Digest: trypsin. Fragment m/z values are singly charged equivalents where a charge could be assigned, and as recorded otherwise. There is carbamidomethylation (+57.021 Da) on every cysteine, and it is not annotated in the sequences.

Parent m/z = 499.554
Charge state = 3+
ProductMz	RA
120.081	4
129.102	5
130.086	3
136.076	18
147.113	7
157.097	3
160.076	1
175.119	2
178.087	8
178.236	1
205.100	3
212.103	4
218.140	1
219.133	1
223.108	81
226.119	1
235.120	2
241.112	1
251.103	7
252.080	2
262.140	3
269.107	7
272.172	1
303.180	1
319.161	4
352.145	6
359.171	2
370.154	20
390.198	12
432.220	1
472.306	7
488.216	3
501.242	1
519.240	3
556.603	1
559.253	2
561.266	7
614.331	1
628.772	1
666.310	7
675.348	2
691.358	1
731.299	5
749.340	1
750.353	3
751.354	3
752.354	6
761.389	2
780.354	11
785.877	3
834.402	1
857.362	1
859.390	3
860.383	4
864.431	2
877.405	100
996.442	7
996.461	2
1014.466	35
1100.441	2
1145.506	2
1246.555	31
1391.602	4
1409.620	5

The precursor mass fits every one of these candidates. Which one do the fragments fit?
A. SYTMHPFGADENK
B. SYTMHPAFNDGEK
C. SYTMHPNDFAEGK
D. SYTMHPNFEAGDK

Choice D, SYTMHPNFEAGDK. Number of matched b and y ions: 10 for A, 9 for B, 10 for C and 13 for D.

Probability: 0.99
Fragment annotation: immonium F (120.081); y1-H2O (129.102); y1-NH3 (130.086); immonium Y (136.076); y1 (147.113); internal PN (212.103); a2 (223.108); internal HP (235.120); internal MH-CO (241.112); b2 (251.103); y2 (262.140); internal MH (269.107); y3 (319.161); internal TMH-H2O (352.145); internal PNF (359.171); internal TMH (370.154); y4 (390.198); internal PNFE (488.216); y5 (519.240); internal PNFEA (559.253); y6 (666.310); y7 (780.354); y8-H2O (859.390); y8-NH3 (860.383); y8 (877.405); y9-H2O (996.461); y9 (1014.466); y10 (1145.506); y11 (1246.555); y12-H2O (1391.602); y12 (1409.620)